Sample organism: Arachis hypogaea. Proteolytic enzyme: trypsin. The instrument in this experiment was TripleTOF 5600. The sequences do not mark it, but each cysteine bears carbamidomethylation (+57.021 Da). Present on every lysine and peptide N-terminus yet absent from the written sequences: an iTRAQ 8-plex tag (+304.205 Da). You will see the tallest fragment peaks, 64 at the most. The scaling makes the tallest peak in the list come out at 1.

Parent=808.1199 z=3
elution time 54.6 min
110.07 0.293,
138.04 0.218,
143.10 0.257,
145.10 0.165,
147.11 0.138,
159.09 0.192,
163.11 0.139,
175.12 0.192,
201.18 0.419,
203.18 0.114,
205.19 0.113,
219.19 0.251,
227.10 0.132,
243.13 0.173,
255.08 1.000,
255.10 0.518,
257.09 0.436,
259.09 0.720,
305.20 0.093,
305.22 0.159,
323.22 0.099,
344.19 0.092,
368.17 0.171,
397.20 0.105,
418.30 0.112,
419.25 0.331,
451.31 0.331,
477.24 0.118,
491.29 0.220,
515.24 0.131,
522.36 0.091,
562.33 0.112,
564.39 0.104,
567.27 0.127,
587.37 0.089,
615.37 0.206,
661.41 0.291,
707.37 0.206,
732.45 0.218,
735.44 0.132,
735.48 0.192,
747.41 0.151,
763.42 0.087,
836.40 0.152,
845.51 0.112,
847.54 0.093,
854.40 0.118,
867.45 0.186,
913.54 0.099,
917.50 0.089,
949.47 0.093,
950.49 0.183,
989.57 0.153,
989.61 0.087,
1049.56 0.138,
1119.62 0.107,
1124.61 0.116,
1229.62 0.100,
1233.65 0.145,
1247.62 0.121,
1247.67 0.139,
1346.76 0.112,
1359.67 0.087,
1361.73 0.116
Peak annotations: {"451.31": "y1", "564.39": "y2", "735.48": "y5", "491.29": "b1", "661.41": "b3", "845.51": "b5", "110.07": "Imm-H", "159.09": "Imm-W"}
Top candidate: WVAAINTTFEHIGGGLK (confidence 0.65) or none of these (confidence 0.35)